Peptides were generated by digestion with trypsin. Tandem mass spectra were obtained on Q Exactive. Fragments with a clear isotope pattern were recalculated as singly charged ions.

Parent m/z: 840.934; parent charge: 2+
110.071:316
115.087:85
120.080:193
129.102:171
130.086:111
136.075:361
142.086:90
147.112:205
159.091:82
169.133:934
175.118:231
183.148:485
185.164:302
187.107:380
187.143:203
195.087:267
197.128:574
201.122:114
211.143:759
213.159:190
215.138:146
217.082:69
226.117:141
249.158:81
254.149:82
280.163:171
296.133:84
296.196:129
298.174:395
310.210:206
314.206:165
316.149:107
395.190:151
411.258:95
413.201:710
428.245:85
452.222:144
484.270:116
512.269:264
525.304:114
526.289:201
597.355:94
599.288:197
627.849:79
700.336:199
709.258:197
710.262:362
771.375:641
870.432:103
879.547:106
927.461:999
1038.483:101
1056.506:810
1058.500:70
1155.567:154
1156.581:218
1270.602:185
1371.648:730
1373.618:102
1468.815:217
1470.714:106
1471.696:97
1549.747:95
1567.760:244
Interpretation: IPVTDVEGVATFYNR (0.99)
Mods: none
Molecular formula: C76H117N19O24
Explained peaks: 175.12: y1 +R, 452.22: y3 +YN, 599.29: y4 +F, 700.34: y5 +T, 771.38: y6 +A, 927.46: y8 +GV, 1056.51: y9 +E, 1155.57: y10 +V, 1270.60: y11 +D, 1371.65: y12 +T, 1470.71: y13 +V, 1567.76: y14 +P, 211.14: b2 +IP, 310.21: b3 +V, 411.26: b4 +T, 526.29: b5 +D, 1038.48: y9-18, 1549.75: y14-18, 183.15: a2, 169.13: internal PV-28, 197.13: internal PV, 201.12: internal VT, 217.08: internal TD, 280.16: internal PVT-18, 298.17: internal PVT, 316.15: internal VTD, 413.20: internal PVTD, 512.27: internal PVTDV, 120.08: imm(F), 136.08: imm(Y)